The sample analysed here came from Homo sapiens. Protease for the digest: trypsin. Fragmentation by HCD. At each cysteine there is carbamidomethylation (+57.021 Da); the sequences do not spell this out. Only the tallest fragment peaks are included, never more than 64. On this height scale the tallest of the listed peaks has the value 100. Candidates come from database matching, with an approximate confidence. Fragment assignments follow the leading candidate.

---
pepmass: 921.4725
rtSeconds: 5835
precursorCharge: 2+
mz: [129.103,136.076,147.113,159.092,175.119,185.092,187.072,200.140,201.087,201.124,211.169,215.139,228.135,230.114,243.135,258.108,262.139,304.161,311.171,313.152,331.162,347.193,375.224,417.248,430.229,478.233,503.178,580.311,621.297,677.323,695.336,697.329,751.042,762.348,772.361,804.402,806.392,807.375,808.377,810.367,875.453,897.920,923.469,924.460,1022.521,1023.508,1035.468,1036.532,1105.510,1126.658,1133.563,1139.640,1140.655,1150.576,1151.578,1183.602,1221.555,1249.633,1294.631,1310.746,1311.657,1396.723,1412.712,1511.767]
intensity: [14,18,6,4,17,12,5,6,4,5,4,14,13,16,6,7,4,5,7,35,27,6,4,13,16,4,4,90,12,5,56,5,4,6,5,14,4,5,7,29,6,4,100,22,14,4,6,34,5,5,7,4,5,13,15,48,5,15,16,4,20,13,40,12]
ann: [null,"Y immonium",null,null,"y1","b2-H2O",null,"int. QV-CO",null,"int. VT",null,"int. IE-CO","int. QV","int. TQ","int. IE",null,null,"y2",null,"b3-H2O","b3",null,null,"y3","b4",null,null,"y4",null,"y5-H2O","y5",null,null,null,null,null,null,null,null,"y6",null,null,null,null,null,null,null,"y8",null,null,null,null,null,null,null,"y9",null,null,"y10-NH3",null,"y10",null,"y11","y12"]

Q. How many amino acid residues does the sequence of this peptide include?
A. It has 15 residues.

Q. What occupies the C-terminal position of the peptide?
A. Arginine, symbol R.

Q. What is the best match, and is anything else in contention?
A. TTQVTQFILDN[+0.9840]YIER (0.99)